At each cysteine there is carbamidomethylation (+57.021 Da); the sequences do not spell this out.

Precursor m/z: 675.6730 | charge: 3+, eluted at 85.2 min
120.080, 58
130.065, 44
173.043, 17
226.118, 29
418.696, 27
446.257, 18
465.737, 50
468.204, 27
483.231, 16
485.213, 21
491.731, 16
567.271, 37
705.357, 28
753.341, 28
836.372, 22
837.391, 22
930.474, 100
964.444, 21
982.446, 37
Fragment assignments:
m/z 446.257: y4
m/z 705.357: y6 +CV
m/z 930.474: y8 +PQ
m/z 465.737: y8++
m/z 468.204: b4
m/z 567.271: b5 +V
m/z 753.341: b6 +W
m/z 982.446: b8 +TQ
m/z 491.731: b8++
m/z 836.372: b7-H2O
m/z 418.696: b7-H2O++
m/z 964.444: b8-H2O
m/z 226.118: int PQ
m/z 485.213: int PQCV
Peptide matches: {"CIHGVWTQLPQCVAIDK": 0.90}
Theoretical neutral mass: 2023.9972 Da
Bonds covered: 7 of 16
Taxon: Homo sapiens

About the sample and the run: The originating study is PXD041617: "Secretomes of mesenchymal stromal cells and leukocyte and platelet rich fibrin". The sample analysed here came from Homo sapiens. Sample details: material: L-PRF conditioned medium; extract: conditioned medium, 3 kDa ultrafiltration. enzyme=trypsin. Precursors were fragmented using HCD; instrument: LTQ Orbitrap Elite.